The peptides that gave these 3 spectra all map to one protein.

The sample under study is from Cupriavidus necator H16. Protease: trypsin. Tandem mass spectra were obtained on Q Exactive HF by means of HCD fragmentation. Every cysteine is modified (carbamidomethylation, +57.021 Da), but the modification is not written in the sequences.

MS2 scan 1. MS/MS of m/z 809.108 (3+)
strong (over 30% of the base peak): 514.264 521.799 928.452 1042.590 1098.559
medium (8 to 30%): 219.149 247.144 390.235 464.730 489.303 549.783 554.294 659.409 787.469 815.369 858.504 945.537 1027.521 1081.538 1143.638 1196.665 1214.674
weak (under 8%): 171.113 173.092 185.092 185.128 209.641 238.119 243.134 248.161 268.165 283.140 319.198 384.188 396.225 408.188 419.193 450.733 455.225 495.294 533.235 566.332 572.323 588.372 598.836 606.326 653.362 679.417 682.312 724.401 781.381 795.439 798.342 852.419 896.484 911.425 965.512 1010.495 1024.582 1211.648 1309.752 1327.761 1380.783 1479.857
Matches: {"FVGDNPNAIVAIATPSAQAVVAATK": "firm, 99%"}
Explained peaks:
m/z 1042.590: y11
m/z 1098.559: b11
m/z 521.799: y11^2+
m/z 928.452: b9
m/z 219.149: a2
m/z 1143.638: y12
m/z 1214.674: y13
m/z 815.369: b8
m/z 1027.521: b10
m/z 945.537: y10
m/z 247.144: b2
m/z 489.303: y5
m/z 1196.665: y13-H2O
m/z 858.504: y9
m/z 390.235: y4
m/z 1081.538: b11-NH3
m/z 554.294: int. PSAQAV
m/z 787.469: y8
m/z 659.409: y7
m/z 185.128: int. AI
m/z 588.372: y6
m/z 572.323: y12^2+
m/z 455.225: int. PSAQA
m/z 384.188: int. PSAQ
m/z 566.332: int. PNAIVA
m/z 798.342: b8-NH3
m/z 911.425: b9-NH3
m/z 1380.783: y15-H2O
m/z 1309.752: y14-H2O
m/z 396.225: int. PNAI
m/z 319.198: y3
m/z 495.294: int. PNAIV
m/z 283.140: int. PNA
m/z 1479.857: y16-H2O
m/z 533.235: b5
m/z 173.092: int. AT
m/z 248.161: y2
m/z 598.836: y13-H2O^2+
m/z 1024.582: y11-H2O
m/z 1327.761: y14
m/z 419.193: b4
m/z 185.092: int. PS
m/z 1211.648: b12
m/z 1010.495: b10-NH3
m/z 171.113: int. VA

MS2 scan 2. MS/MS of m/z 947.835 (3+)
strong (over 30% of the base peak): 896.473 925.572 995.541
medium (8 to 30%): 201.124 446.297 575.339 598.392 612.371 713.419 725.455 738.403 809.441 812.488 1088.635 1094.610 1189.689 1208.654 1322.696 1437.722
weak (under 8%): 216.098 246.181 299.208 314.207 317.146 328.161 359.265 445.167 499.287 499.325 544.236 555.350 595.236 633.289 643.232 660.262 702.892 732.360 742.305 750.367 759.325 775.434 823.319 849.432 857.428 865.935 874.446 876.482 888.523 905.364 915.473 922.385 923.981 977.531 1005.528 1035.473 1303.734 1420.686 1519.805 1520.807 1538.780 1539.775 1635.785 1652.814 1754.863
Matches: {"SLIGKVDVIYTNTDNNVVSAYESLVK": "firm, 99%"}
Explained peaks:
m/z 995.541: y9
m/z 896.473: y8
m/z 925.572: b9
m/z 812.488: b8
m/z 1088.635: b10
m/z 1094.610: y10
m/z 809.441: y7
m/z 738.403: y6
m/z 201.124: b2
m/z 446.297: y4
m/z 1208.654: y11
m/z 1437.722: y13
m/z 598.392: b6
m/z 1322.696: y12
m/z 713.419: b7
m/z 1189.689: b11
m/z 575.339: y5
m/z 216.098: int. TN
m/z 874.446: b16^2+
m/z 923.981: b17^2+
m/z 1539.775: y14 iso1
m/z 1652.814: y15
m/z 915.473: b17-NH3^2+
m/z 246.181: y2
m/z 1538.780: y14
m/z 314.207: b3
m/z 865.935: b16-NH3^2+
m/z 499.325: b5
m/z 702.892: b13^2+
m/z 977.531: y9-H2O
m/z 299.208: int. IGK
m/z 1303.734: b12
m/z 1420.686: y13-NH3
m/z 1520.807: b14 iso1
m/z 359.265: y3
m/z 328.161: int. NNV
m/z 1635.785: y15-NH3
m/z 1519.805: b14
m/z 445.167: int. NTDN
m/z 317.146: int. TNT

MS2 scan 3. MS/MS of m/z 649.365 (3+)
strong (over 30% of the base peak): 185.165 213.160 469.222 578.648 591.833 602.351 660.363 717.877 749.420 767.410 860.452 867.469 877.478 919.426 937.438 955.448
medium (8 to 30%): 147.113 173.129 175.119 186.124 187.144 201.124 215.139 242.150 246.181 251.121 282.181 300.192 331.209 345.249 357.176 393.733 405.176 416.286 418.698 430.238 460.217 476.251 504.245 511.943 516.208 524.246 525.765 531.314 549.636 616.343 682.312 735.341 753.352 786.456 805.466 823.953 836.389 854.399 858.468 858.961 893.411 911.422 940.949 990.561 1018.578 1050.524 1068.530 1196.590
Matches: {"VLSIVDHPALDAIRDGVR": "firm, 99%"}
Explained peaks:
m/z 660.363: y12^2+
m/z 867.469: y16^2+
m/z 185.165: a2
m/z 877.478: b17-H2O^2+
m/z 767.410: y14^2+
m/z 591.833: y11^2+
m/z 717.877: y13^2+
m/z 578.648: y16^3+
m/z 213.160: b2
m/z 300.192: b3
m/z 331.209: y3
m/z 823.953: y15^2+
m/z 282.181: b3-H2O
m/z 393.733: y7^2+
m/z 616.343: b12^2+
m/z 173.129: int. LS-CO
m/z 175.119: y1
m/z 858.961: y16-NH3^2+
m/z 201.124: int. LS
m/z 858.468: y16-H2O^2+
m/z 549.636: y15^3+
m/z 786.456: y7
Likely also present: TGDLHGTATTLQFADAVVK [z=3] - y1 147.113, y2 246.181, y3 345.249, y4 416.286, b5 524.246, y5 531.314, y6 602.351, b7 682.312, y7 749.420, b8 753.352, b9 854.399, b10 955.448, y9 990.561, b11 1068.530, b12 1196.590

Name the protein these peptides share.
ABC transporter substrate-binding protein (H16_A1399, Q0KBT6).

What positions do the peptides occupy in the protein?
VLSIVDHPALDAIRDGVR (35-52), FVGDNPNAIVAIATPSAQAVVAATK (87-111), SLIGKVDVIYTNTDNNVVSAYESLVK (211-236).

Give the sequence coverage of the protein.
69 of the 325 residues, or 21%.